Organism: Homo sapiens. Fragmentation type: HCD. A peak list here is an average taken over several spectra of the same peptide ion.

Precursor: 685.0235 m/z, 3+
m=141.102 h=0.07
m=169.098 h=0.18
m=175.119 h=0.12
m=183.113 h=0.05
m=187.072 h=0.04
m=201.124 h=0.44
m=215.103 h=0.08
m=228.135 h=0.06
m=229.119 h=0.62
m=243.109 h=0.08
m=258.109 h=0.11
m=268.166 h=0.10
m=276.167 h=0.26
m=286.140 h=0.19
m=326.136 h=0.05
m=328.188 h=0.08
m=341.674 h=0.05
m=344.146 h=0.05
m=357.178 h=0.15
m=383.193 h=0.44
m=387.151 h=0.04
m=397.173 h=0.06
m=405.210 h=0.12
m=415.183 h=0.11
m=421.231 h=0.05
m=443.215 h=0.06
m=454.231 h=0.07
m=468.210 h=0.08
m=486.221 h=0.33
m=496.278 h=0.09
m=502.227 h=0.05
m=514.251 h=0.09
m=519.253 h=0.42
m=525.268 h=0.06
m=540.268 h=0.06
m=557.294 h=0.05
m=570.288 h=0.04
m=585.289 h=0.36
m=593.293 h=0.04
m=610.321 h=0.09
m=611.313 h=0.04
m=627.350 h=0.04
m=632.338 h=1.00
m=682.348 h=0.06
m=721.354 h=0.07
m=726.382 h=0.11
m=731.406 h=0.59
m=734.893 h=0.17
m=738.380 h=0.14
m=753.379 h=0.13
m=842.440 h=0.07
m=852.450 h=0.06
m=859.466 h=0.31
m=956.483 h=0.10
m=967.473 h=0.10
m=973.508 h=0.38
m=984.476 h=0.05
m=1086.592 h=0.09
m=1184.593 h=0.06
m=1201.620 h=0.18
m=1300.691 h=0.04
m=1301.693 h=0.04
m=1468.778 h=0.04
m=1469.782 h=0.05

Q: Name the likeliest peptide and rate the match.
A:
1. VEVDAAPAVDLNQVLNETR (confidence 99%)

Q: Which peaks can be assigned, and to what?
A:
  175.119 y1
  276.167 y2
  405.210 y3
  519.253 y4
  632.338 y5
  731.406 y6
  859.466 y7
  973.508 y8
  1086.592 y9
  1201.620 y10
  1300.691 y11
  1468.778 y13
  734.893 y13++
  229.119 b2
  328.188 b3
  443.215 b4
  514.251 b5
  585.289 b6
  682.348 b7
  753.379 b8
  852.450 b9
  967.473 b10
  502.227 y4-NH3
  842.440 y7-NH3
  421.231 y7-H2O++
  956.483 y8-NH3
  1184.593 y10-NH3
  726.382 y13-NH3++
  201.124 a2
  557.294 a6
  141.102 AP-CO internal
  169.098 AP internal
  187.072 DA internal
  215.103 VD internal
  228.135 LN internal
  243.109 NQ internal
  258.109 DAA internal
  268.166 PAV internal
  286.140 VDA internal
  326.136 EVD-H2O internal
  344.146 EVD internal
  357.178 LNE internal
  383.193 PAVD internal
  415.183 EVDA internal
  496.278 PAVDL internal
  610.321 PAVDLN internal
  1301.693 y11 iso1
  1469.782 y13 iso1

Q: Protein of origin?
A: Keratin, type I cuticular Ha3-II (KRT33B, Q14525), residues 211 to 229.